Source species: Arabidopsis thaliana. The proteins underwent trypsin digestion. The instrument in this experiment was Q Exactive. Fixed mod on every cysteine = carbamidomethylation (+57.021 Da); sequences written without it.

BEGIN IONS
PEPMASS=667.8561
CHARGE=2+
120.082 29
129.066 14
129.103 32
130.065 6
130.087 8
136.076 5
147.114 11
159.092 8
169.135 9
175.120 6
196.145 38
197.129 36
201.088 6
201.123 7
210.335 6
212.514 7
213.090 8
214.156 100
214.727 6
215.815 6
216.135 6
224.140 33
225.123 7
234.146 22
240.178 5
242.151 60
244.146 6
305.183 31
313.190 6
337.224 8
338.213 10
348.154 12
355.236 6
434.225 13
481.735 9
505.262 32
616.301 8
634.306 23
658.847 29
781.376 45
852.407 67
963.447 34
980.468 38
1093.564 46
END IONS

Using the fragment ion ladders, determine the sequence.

Precursor m/z 667.8561, charge 2+, neutral mass 1333.698 Da.

The y-ion series, read from the C-terminus, with a start of 19.018 (water plus a proton):
y1 147.114: +128.096 = K
y2 234.146: +87.032 = S
y3 305.183: +71.037 = A
y4 434.225: +129.042 = E
y5 505.262: +71.037 = A
y6 634.306: +129.044 = E
y7 781.376: +147.070 = F
y8 852.407: +71.031 = A
y9 980.468: +128.061 = Q
y10 1093.564: +113.096 = L/I
Between the last y ion and the whole peptide (MH+): 241.14 = a gap, perhaps L/I + Q

b series, read from the N-terminus, starting from a proton (1.007):
b2 242.151: +241.144 = a gap, perhaps L/I + Q
b3 355.236: +113.085 = L/I

The steps fix [241.144 Da]LQAFEAEASK, where a mass stands for residues that they leave open. L is written for L/I.

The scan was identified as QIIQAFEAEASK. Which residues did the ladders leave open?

Gap 241.144 -> QI (241.143)
Whole peptide: calculated 1333.688 Da, measured 1333.698.

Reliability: firm, 99%
Labelled peaks: 147.11 (y1); 234.15 (y2); 305.18 (y3); 434.23 (y4); 505.26 (y5); 634.31 (y6); 781.38 (y7); 852.41 (y8); 980.47 (y9); 1093.56 (y10); 242.15 (b2); 355.24 (b3); 129.10 (y1-H2O); 130.09 (y1-NH3); 216.14 (y2-H2O); 616.30 (y6-H2O); 963.45 (y9-NH3); 481.74 (y9-H2O²⁺); 224.14 (b2-H2O); 225.12 (b2-NH3); 337.22 (b3-H2O); 338.21 (b3-NH3); 214.16 (a2); 658.85 (prec-H2O²⁺); 201.09 (EA internal); 313.19 (IQA internal); 348.15 (AFE internal); 120.08 (imm(F))